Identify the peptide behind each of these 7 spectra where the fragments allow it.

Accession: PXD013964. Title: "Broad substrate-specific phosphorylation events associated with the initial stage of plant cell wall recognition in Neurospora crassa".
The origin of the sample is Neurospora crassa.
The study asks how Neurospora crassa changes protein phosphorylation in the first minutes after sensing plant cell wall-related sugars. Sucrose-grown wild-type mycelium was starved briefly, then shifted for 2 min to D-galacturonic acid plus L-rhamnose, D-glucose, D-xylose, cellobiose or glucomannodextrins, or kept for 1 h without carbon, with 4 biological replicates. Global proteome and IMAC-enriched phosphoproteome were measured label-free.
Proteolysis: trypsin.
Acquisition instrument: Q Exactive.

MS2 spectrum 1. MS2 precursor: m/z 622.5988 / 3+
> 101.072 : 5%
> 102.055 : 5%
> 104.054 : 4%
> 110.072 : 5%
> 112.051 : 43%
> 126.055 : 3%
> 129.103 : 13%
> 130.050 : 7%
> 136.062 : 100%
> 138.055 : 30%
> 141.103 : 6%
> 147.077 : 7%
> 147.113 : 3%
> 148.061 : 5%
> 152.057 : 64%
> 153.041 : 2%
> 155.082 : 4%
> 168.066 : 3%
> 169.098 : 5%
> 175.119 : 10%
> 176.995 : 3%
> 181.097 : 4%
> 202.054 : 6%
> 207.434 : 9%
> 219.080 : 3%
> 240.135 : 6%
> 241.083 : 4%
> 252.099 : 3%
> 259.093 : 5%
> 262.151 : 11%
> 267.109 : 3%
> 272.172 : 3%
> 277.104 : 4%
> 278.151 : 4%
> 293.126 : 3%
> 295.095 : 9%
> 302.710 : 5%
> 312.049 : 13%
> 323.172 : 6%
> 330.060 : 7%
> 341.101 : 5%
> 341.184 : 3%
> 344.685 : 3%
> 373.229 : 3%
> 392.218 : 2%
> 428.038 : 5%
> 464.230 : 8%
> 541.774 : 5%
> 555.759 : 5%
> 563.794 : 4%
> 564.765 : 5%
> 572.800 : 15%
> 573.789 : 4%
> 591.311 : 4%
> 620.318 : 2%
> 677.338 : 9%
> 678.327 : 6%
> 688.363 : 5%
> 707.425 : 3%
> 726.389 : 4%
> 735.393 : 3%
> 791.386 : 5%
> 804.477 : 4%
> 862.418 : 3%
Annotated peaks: 147.113 y1+; 392.218 y4+; 591.311 y6+; 688.363 y7+; 344.685 y7++; 219.080 b2+; 129.103 y1-H2O+; 155.082 b2-CH4SO+; 101.072 imm. Q; 104.054 imm. M
Peptide candidates:
1. AM[Oxidation]PSRSLS[Phospho]AT[Phospho]PAQSASK, tentative
2. AM[Oxidation]PS[Phospho]RSLSAT[Phospho]PAQSASK, speculative
3. AM[Oxidation]PSRS[Phospho]LSAT[Phospho]PAQSASK, speculative
4. AM[Oxidation]PS[Phospho]RSLS[Phospho]ATPAQSASK, speculative
Too few site-determining ions to place the modification firmly.

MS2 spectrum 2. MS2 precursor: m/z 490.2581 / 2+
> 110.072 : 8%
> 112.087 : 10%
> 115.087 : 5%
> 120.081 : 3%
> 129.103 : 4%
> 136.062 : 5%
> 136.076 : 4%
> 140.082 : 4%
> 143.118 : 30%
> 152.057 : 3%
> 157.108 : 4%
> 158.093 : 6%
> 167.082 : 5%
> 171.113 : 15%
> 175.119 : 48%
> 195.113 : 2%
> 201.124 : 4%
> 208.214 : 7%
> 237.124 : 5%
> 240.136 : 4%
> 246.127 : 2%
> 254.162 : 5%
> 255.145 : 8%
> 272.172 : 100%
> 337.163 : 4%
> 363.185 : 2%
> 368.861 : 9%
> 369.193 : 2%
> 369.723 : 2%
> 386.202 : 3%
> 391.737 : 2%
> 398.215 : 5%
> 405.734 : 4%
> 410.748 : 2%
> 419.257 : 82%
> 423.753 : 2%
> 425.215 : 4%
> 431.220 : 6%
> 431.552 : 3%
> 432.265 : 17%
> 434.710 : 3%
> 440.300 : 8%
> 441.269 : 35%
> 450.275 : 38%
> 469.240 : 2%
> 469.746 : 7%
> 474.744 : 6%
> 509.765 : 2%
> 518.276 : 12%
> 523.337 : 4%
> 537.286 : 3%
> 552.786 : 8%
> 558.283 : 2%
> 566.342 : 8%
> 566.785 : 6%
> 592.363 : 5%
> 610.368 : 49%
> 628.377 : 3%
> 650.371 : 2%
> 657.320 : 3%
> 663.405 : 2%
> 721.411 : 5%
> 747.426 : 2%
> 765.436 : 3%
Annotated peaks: 175.119 y1+; 272.172 y2+; 171.113 b2+; 440.300 b4+; 157.108 y1-H2O+; 158.093 y1-NH3+; 254.162 y2-H2O+; 255.145 y2-NH3+; 391.737 y7-H3PO4++; 523.337 b5-H2O+; 610.368 b6-H3PO4+; 143.118 a2+; 441.269 precursor-H3PO4++; 112.087 imm. R-NH3
Peptide candidates:
1. VALRTS[Phospho]PR, good
Precursor error: +0.5 ppm

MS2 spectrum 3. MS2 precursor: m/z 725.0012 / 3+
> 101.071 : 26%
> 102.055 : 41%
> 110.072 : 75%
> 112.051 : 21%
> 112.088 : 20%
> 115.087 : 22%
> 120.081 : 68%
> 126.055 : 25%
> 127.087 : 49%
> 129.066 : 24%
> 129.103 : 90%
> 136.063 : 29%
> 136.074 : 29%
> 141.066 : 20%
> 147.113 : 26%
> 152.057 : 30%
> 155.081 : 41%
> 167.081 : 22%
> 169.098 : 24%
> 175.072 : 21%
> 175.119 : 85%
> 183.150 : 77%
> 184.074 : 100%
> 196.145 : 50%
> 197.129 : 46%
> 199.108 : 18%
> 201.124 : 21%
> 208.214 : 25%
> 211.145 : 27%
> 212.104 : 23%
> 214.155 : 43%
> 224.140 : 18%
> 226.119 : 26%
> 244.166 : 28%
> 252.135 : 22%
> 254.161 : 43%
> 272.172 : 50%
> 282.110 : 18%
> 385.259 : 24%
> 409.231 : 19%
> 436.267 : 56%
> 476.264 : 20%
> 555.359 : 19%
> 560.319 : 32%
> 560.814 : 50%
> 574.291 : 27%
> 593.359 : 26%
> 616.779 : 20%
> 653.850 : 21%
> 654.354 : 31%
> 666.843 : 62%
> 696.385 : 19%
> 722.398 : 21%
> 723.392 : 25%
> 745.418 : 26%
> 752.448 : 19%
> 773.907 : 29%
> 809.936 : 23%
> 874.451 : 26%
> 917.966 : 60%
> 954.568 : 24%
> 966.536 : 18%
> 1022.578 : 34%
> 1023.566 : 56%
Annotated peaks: 175.119 y1+; 272.172 y2+; 409.231 y3+; 593.359 y5+; 722.398 y6+; 654.354 y11++; 254.161 y2-H2O+; 745.418 y13-H3PO4++; 809.936 y14-H3PO4++; 874.451 y15-H3PO4++; 101.071 imm. Q; 102.055 imm. E; 110.072 imm. H; 112.088 imm. R-NH3
Peptide candidates:
1. [Gln->pyro-Glu]-QDTEET[Phospho]VRKSVDEALHPR, tentative
2. [Gln->pyro-Glu]-QDTEETVRKS[Phospho]VDEALHPR, tentative
Too few site-determining ions to place the modification firmly.

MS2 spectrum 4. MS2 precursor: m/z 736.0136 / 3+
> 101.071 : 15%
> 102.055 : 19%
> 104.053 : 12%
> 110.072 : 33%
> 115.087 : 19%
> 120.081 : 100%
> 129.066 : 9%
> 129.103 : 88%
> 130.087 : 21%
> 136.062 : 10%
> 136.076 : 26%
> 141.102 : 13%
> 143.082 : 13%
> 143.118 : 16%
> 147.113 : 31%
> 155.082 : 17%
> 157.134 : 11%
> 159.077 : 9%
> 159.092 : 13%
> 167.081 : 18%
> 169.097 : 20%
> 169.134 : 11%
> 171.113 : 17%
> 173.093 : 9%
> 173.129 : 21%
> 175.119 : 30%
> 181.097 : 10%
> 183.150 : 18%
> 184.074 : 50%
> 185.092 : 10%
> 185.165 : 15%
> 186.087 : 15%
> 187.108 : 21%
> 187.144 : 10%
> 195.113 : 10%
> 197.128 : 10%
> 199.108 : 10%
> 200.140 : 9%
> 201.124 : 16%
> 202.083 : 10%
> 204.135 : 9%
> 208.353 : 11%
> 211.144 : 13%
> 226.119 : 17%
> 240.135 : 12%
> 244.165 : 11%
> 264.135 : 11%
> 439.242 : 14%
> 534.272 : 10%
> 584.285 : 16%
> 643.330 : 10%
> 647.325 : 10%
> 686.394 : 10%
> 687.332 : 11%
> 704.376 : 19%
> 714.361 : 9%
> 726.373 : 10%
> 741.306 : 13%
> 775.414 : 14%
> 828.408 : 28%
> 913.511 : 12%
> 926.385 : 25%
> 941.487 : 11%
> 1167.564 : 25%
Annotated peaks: 147.113 y1+; 726.373 y6+; 1167.564 y11+; 584.285 y11++; 741.306 b6+; 926.385 b8+; 129.103 y1-H2O+; 130.087 y1-NH3+; 439.242 b4-H3PO4+; 643.330 b6-H3PO4+; 714.361 b7-H3PO4+; 828.408 b8-H3PO4+; 941.487 b9-H3PO4+; 101.071 imm. Q; 102.055 imm. E; 110.072 imm. H; 120.081 imm. F
Peptide candidates:
1. RAQT[Phospho]GFANIPGTGEHELAEK, good
Precursor error: -1.2 ppm

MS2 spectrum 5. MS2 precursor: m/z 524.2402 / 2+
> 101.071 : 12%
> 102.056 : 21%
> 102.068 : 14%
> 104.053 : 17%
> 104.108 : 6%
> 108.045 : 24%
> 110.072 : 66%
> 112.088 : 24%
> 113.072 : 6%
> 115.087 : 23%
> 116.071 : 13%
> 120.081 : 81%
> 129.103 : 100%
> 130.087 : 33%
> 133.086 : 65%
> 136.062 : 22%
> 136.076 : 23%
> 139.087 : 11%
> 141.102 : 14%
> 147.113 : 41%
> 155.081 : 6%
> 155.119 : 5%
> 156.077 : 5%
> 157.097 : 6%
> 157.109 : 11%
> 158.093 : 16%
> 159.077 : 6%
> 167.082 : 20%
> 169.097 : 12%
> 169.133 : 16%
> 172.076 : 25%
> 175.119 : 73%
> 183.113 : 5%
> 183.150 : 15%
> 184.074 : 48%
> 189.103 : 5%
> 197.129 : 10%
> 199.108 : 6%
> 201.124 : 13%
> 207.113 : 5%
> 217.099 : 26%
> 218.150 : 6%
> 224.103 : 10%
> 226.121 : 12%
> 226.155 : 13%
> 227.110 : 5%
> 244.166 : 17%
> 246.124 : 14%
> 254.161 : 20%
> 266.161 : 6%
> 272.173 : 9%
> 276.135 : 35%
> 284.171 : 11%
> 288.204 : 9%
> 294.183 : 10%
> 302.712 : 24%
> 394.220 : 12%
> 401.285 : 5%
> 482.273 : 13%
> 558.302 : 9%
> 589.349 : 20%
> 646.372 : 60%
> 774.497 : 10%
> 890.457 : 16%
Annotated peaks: 175.119 y1+; 288.204 y2+; 401.285 y3+; 589.349 y5+; 646.372 y6+; 157.109 y1-H2O+; 158.093 y1-NH3+; 104.053 imm. M; 112.088 imm. R-NH3; 120.081 imm. F
Peptide candidates:
1. SS[Phospho]FGGMLLR, tentative
2. S[Phospho]SFGGMLLR, tentative
Too few site-determining ions to place the modification firmly.

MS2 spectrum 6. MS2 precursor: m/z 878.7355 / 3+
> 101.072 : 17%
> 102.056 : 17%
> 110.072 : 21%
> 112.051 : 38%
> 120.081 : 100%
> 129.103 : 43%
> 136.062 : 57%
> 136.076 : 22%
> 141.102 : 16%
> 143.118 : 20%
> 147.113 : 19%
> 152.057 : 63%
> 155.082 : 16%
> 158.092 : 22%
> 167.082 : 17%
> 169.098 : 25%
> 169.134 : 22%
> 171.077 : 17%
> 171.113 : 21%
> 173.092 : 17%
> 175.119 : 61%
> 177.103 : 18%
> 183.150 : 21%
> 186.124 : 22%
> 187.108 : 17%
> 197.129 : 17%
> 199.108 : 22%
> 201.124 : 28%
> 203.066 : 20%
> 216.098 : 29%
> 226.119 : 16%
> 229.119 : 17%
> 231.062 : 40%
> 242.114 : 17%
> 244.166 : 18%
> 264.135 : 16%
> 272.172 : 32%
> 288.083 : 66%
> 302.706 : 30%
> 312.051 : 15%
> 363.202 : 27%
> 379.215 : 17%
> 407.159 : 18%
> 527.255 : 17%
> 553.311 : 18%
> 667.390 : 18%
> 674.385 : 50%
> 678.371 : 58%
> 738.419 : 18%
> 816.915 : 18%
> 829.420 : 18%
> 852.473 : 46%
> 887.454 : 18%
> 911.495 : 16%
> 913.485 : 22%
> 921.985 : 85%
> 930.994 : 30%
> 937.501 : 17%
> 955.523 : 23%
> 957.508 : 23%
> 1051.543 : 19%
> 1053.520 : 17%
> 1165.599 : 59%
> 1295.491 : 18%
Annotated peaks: 175.119 y1+; 667.390 y7+; 852.473 y9+; 1165.599 y12+; 231.062 b2+; 288.083 b3+; 158.092 y1-NH3+; 816.915 y18-H3PO4++; 921.985 y20-H3PO4++; 957.508 y21-H3PO4++; 1051.543 y23-H3PO4++; 203.066 a2+; 226.119 int. AGP; 407.159 int. DGFS; 120.081 imm. F
Peptide candidates:
1. DDGFSTAPIGGGRGT[Phospho]PTDNAGPPGAIR, good
Precursor error: -0.9 ppm

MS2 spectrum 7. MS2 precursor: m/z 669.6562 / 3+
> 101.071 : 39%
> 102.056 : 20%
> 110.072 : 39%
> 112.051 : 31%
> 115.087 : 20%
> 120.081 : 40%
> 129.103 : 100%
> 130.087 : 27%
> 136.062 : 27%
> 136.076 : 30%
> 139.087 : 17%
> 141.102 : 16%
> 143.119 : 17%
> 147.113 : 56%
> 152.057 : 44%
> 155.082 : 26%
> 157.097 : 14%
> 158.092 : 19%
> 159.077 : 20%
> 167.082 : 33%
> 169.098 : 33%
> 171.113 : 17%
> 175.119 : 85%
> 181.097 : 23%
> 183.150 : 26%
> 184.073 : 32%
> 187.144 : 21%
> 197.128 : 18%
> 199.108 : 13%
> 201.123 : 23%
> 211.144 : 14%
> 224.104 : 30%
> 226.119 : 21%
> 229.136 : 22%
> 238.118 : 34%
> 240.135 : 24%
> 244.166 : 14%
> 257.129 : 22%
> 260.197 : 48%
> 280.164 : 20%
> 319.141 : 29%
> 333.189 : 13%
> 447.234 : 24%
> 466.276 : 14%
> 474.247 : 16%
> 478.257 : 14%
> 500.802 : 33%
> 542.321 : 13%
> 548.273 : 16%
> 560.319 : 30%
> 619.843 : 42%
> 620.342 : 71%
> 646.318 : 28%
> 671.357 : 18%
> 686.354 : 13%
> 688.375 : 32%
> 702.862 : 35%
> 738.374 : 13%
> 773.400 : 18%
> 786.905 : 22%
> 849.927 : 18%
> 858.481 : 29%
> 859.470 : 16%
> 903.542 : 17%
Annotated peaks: 175.119 y1+; 474.247 y8++; 646.318 y12++; 702.862 y13++; 738.374 y14++; 786.905 y15++; 211.144 b2+; 158.092 y1-NH3+; 849.927 y17-H3PO4++; 183.150 a2+; 102.056 imm. E
Peptide candidates:
1. IPGS[Phospho]PALSAADATDLESRR, good
Precursor error: -0.1 ppm